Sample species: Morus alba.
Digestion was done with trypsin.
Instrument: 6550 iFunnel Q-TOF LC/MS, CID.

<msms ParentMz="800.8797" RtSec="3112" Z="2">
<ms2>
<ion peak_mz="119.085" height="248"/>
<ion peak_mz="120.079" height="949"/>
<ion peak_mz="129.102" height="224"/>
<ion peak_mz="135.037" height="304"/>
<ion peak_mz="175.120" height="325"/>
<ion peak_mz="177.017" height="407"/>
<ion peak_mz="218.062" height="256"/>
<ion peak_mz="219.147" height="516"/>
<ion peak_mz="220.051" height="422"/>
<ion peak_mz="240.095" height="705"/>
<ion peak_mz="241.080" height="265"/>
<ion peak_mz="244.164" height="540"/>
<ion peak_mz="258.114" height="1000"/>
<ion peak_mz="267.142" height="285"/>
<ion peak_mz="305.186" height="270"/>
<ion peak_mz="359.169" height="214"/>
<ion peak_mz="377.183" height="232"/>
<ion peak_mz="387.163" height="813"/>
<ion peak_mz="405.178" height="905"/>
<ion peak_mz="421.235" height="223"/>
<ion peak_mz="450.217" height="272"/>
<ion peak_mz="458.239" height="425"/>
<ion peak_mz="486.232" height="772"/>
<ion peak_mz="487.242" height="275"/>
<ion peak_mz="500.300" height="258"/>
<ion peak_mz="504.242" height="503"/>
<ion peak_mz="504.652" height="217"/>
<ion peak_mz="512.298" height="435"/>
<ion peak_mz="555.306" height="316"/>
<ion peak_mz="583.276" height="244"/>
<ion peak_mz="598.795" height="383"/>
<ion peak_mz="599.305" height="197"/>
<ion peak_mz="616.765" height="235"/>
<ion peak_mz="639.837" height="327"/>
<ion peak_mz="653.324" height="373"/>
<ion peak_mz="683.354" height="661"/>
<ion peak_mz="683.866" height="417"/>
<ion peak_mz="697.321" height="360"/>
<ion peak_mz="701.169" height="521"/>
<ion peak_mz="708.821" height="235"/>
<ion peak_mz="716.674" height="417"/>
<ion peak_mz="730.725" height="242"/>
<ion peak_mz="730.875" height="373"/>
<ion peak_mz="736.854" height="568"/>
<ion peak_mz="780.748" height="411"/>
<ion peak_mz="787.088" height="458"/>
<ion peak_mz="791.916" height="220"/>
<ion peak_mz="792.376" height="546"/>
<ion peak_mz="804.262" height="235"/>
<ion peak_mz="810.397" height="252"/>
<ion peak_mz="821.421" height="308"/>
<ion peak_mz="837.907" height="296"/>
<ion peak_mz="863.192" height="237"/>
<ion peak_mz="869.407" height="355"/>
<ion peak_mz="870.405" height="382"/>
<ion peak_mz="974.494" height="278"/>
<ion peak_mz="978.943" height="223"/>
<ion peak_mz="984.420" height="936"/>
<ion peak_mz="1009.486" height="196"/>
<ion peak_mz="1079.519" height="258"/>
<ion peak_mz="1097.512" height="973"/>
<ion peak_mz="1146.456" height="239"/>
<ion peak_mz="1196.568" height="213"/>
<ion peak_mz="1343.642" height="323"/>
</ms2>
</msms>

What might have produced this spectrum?
#1 EQFVIDSEDTVYR (confidence 0.99)

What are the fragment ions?
175.120 [y1] | 653.324 [y5] | 869.407 [y7] | 984.420 [y8] | 1097.512 [y9] | 1196.568 [y10] | 598.795 [y10++] | 1343.642 [y11] | 405.178 [b3] | 504.242 [b4] | 1079.519 [y9-H2O] | 240.095 [b2-H2O] | 241.080 [b2-NH3] | 387.163 [b3-H2O] | 486.232 [b4-H2O] | 377.183 [a3] | 792.376 [prec-NH3++] | 120.079 [imm F] | 870.405 [y7 iso1]

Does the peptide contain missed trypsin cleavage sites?
None.

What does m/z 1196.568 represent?
Ion y10 is the peak at m/z 1196.568: the last 10 residues (VIDSEDTVYR), charge 1+.

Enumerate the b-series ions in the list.
b3 and b4.

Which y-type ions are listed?
y1, y5, y7, y8, y9, y10 and y11.